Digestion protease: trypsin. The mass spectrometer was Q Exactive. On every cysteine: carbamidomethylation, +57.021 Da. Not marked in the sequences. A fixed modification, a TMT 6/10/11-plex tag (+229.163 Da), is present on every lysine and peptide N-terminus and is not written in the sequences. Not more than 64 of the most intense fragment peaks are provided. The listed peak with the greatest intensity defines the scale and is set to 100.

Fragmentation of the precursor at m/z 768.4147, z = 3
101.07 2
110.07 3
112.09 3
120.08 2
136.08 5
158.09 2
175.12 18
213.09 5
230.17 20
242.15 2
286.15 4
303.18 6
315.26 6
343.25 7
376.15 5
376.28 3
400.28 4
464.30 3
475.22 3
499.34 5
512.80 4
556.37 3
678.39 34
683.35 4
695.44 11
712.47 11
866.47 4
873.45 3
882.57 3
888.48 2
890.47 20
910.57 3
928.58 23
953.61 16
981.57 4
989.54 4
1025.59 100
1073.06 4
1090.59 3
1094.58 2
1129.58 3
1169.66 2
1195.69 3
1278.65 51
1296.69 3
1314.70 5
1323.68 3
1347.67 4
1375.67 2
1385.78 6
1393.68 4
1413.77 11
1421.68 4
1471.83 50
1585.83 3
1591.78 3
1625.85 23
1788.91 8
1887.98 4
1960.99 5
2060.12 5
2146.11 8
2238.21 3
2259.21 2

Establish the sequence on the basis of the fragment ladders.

From precursor m/z 768.4147 and charge 3+, the neutral mass comes to 2302.222 Da.

y ions read from the C-terminal end; the starting point is water plus a proton (19.018):
y1 175.12: +156.10 = R
y2 303.18: +128.06 = Q
y(n) 678.39: +375.21 = a stretch of undetermined residues
y(n) 890.47: +212.08 = possibly D + P
y(n) 989.54: +99.07 = V
y(n) 1090.59: +101.05 = T
y(n) 1278.65: +188.06 = possibly G + M, or S + T
y(n) 1393.68: +115.03 = tentatively D
y(n) 1591.78: +198.10 = possibly P + T
y(n) 1960.99: +369.21 = a stretch of undetermined residues
MH+ - last y ion: 342.24 = L/I with the terminal +229.16

We read the b series from the N-terminus, starting from a proton (1.007):
b1 343.25: +342.24 = L/I with the terminal +229.16
b2 400.28: +57.03 = G
b3 499.34: +99.06 = V
b4 556.37: +57.03 = G
b5 712.47: +156.10 = R
b7 910.57: +198.10 = possibly P + T
b8 1025.59: +115.02 = tentatively D
b(n) 1314.70: +289.11 = a stretch of undetermined residues
b(n) 1413.77: +99.07 = V
b(n) 1625.85: +212.08 = possibly D + P
b(n) 1788.91: +163.06 = Y
b(n) 1887.98: +99.07 = V
The whole peptide (MH+ - H2O) lies 397.24 above the last b ion, matching a stretch of undetermined residues

The complement of y 303.18 lies 113.08 from b 1887.98: L/I

Combined: LGVGR<gap 198.10><gap 115.02><gap 188.06>TV<gap 212.08>YVLQR. These steps give only the mass of each gap. Leu and Ile weigh the same, so both are written L.

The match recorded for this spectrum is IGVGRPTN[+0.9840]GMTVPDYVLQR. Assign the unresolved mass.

PT weighs 198.100, for the gap of 198.10.
N[+0.9840] weighs 115.027, for the gap of 115.02.
GM weighs 188.062, for the gap of 188.06.
PD weighs 212.080, for the gap of 212.08.
Peptide mass: 2302.231 Da (calculated).

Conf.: high
Fragment matches: 175.12 = y1, 303.18 = y2, 678.39 = y5, 890.47 = y7, 989.54 = y8, 1090.59 = y9, 1278.65 = y11, 1393.68 = y12, 1591.78 = y14, 1960.99 = y18, 343.25 = b1, 400.28 = b2, 499.34 = b3, 556.37 = b4, 712.47 = b5, 910.57 = b7, 1025.59 = b8, 1314.70 = b11, 1413.77 = b12, 1625.85 = b14, 1788.91 = b15, 1887.98 = b16, 158.09 = y1-NH3, 286.15 = y2-NH3, 873.45 = y7-NH3, 1375.67 = y12-H2O, 695.44 = b5-NH3, 1296.69 = b11-H2O, 315.26 = a1, 882.57 = a7, 1385.78 = a12, 213.09 = internal-PD, 242.15 = internal-LQ, 376.15 = internal-PDY, 475.22 = internal-VPDY, 101.07 = immonium Q, 112.09 = immonium R-NH3, 136.08 = immonium Y, 230.17 = cleaved tag